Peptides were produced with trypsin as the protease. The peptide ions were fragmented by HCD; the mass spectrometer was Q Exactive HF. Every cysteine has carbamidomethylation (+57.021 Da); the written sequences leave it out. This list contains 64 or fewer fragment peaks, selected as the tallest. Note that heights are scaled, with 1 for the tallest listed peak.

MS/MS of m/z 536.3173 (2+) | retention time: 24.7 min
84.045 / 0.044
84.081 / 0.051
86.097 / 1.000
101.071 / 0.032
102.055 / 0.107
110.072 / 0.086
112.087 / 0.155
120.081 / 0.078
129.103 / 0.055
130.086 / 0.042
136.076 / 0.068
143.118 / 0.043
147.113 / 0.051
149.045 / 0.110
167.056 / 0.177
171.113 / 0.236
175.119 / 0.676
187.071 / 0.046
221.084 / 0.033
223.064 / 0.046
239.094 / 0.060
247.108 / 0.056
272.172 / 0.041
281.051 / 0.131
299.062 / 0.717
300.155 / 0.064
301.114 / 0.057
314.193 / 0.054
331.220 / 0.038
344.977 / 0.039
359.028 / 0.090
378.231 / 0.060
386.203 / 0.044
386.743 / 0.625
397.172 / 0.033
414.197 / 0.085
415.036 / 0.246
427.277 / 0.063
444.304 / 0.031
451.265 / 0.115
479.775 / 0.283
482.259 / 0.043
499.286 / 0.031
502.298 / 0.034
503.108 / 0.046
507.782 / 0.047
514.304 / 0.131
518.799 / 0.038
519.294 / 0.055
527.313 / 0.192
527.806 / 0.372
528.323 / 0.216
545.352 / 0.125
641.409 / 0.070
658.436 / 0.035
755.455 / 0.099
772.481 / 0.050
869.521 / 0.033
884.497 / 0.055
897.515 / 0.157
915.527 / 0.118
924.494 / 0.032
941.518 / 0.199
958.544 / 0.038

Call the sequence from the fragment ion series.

The uncharged mass of the precursor at m/z 536.3173 (2+) is 1070.620 Da.

y ladder (C-terminus first), start = water + proton (19.018):
y1 175.119: +156.101 = R
y2 331.220: +156.101 = R
y3 444.304: +113.084 = L/I
y4 545.352: +101.048 = T
y5 658.436: +113.084 = L/I
y6 772.481: +114.045 = N
y? 958.544: +186.063 = a gap consistent with W, or A + D, or E + G
From the final y ion to the whole peptide (MH+): 113.08 = L/I

From a start of one proton (1.007), the b ions read from the N-terminal end:
b2 171.113: +170.106 = a gap consistent with A + V, or G + L/I
b3 300.155: +129.042 = E
b4 414.197: +114.042 = N
b? 897.515: +483.318 = residues left unassigned
Mass difference, last b ion to MH+ minus H2O: 156.10 = R

Across the two ladders, b 171.113 to the complement of y 958.544: 57.02 = G

Matched peptide: IGENLTIRR. Calculated mass: 1070.620 Da. The masses do not tell L from I, so that choice is not read from the ladders.

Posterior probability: 0.99
Marked peaks:
mz,ion
84.045,immonium E-H2O
86.097,immonium L/I
102.055,immonium E
112.087,immonium R-NH3
143.118,a2
171.113,b2
175.119,y1
187.071,GE internal
300.155,b3
301.114,GEN internal
314.193,y2-NH3
331.220,y2
378.231,y6-NH3++
386.203,a4
386.743,y6++
397.172,b4-NH3
414.197,b4
427.277,y3-NH3
444.304,y3
451.265,y7++
479.775,y8++
527.313,prec-H2O++
527.806,prec-NH3++
528.323,y4-NH3
545.352,y4
641.409,y5-NH3
658.436,y5
755.455,y6-NH3
772.481,y6
869.521,a8
884.497,y7-NH3
897.515,b8
941.518,y8-NH3
958.544,y8